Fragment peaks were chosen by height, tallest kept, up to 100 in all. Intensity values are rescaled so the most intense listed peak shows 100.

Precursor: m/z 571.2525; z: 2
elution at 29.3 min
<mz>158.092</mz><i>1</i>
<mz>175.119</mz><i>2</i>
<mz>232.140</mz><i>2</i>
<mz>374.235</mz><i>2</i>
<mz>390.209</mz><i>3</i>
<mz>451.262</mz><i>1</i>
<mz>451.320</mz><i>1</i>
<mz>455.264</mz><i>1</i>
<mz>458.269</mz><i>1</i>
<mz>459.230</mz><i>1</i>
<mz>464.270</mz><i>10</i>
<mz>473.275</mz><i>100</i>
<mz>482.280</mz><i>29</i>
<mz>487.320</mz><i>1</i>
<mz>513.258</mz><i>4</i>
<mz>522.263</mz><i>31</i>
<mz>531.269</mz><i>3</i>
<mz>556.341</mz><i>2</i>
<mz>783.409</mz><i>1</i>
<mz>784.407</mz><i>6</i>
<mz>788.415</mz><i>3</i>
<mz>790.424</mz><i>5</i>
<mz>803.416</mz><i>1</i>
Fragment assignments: 175.119 (y1 +R), 232.140 (y2 +G), 390.209 (y4 +GT), 158.092 (y1-NH3), 459.230 (y5-H3PO4), 487.320 (b2-H3PO4), 522.263 (p-H3PO4 2+)
Peptide matches:
* (+304.21)-S(+79.97)LS(+79.97)GTGR 99%
Mods: a TMTpro tag on the N-terminus, phosphorylation on S1 and phosphorylation on S3 | Chemical formula: C34[13C]7H75N11[15N]2O20P2 | Theoretical neutral mass: 1140.4902 Da | Precursor error: +0.2 ppm | Share of listed intensity explained: 20% | Bond coverage: 3 of 6 | From protein: Uncharacterized protein KIAA0930 (KIAA0930, Q6ICG6) | Measured neutral mass: 1140.490 Da

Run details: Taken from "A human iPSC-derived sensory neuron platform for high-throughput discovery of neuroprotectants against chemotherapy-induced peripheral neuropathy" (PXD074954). Species of origin: Homo sapiens. Recorded for this sample: run type: fraction series; extract: Fe-NTA phosphopeptide enrichment; fraction: 17. The protease here was trypsin. Note that the data were acquired on Orbitrap Ascend with HCD fragmentation.